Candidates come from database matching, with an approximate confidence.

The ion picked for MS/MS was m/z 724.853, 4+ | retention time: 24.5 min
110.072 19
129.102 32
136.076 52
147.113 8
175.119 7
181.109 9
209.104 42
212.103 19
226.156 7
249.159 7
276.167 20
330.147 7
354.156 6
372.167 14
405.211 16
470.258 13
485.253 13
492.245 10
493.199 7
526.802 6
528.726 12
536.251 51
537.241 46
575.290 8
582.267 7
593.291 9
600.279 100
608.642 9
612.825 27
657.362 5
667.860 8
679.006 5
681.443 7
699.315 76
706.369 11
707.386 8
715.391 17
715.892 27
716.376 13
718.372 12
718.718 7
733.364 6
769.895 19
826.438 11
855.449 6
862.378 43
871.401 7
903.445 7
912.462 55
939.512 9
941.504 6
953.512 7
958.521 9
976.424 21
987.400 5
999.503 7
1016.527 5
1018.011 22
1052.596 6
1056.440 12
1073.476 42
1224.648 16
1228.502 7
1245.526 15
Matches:
  HAYLDPKKPMTQGALGDPNYYMETR	99%
Mods: none
Chemical formula: C128H194N34O39S2
Theoretical neutral mass: 2895.3684 Da
Protein match: Pyruvate synthase subunit PorA (porA, Q6LX47)
Residues: 198-222
Neutral mass: 2895.383 Da
Ions assigned: 600.279 is b5, 699.315 is y5, 912.462 is b17++, 136.076 is imm. Y, 536.251 is y4, 537.241 is y8++, 862.378 is y6, 1073.476 is y8, 209.104 is b2, 1018.011 is b19++, 976.424 is y7, 276.167 is y2, 769.895 is b14++, 110.072 is imm. H, 212.103 is int PN, 405.211 is y3, 1245.526 is y10, 372.167 is b3, 485.253 is b4, 1056.440 is y8-NH3, 528.726 is y8-NH3++, 826.438 is b15++, 181.109 is a2, 608.642 is b17+++, 175.119 is y1, 582.267 is b5-H2O, 330.147 is int PMT, 226.156 is int PK, 1228.502 is y10-NH3, 354.156 is b3-H2O, 733.364 is b20+++, 679.006 is b19+++

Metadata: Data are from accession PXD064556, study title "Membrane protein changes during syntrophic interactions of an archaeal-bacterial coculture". Species listed for the study: Nitratidesulfovibrio vulgaris str. Hildenborough and Methanococcus maripaludis S2. Experimental condition: treatment: monoculture; material: whole cells; medium: CCMA medium, anaerobic, 37 °C; time: stationary phase. Proteolytic enzyme: trypsin. Fragmentation was carried out by HCD, with Orbitrap Exploris 480 as the instrument.